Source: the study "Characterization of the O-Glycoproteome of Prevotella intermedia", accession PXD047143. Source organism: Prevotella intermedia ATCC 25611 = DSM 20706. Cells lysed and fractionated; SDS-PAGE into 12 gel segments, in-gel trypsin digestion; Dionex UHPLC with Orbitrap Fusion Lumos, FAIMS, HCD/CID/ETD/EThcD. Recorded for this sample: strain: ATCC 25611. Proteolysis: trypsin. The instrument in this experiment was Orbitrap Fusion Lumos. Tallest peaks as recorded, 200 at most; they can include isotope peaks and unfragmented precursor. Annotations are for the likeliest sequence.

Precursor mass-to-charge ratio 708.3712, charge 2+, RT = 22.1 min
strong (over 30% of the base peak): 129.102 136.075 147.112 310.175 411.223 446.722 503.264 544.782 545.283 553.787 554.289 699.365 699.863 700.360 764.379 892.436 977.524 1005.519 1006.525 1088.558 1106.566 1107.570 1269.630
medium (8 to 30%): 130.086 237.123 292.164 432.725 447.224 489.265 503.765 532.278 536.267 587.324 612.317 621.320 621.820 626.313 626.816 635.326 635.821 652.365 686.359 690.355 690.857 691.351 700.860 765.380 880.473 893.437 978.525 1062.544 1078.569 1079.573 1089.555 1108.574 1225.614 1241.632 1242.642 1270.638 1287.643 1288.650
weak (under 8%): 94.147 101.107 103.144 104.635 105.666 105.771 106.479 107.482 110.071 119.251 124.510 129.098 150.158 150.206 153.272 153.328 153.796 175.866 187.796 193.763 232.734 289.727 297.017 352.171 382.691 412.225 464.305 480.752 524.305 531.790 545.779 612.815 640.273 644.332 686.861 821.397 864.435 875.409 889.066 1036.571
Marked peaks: y1 +K (147.112), y2 +Y (310.175), y3 +T (411.223), y4 +L (524.305), y6 +GA (652.365), y8 +VE (880.473), y9 +R (1036.571), y10++ +H (587.324), b5 (536.267), b7 +VE (764.379), b7++ (382.691), b8 +G (821.397), b9 +A (892.436), b9++ (446.722), b10 +L (1005.519), b10++ (503.264), b11 +T (1106.566), b11++ (553.787), b12 +Y (1269.630), y1-H2O (129.102), y1-NH3 (130.086), y2-H2O (292.164), b9-NH3 (875.409), b11-H2O (1088.558), b11-H2O++ (544.782), b12-H2O++ (626.313), a9 (864.435), a10 (977.524), a11 (1078.569), a12 (1241.632), p-H2O++ (699.365), p-NH3++ (699.863), imm(K) (101.107), imm(H) (110.071), imm(Y) (136.075), y3 iso1 (412.225), b9++ iso1 (447.224), b10++ iso1 (503.765), b11-H2O++ iso1 (545.283), b11++ iso1 (554.289), b12-H2O++ iso1 (626.816), p-NH3++ iso1 (700.360), p-NH3++ iso2 (700.860), b7 iso1 (765.380), b9 iso1 (893.437), a10 iso1 (978.525), b10 iso1 (1006.525), a11 iso1 (1079.573), b11-H2O iso1 (1089.555), b11 iso1 (1107.570), b11 iso2 (1108.574), a12 iso1 (1242.642), b12 iso1 (1270.638)
Rank 1: AGNHRVEGALTYK
Conf.: 99%
Modifications: none | Molecular formula: C61H98N20O19 | Theoretical neutral mass: 1414.7317 Da | Error: -2.7 ppm | Observed mass: 1414.728 Da | Stretches of unproven order: A1-N3, V6-E7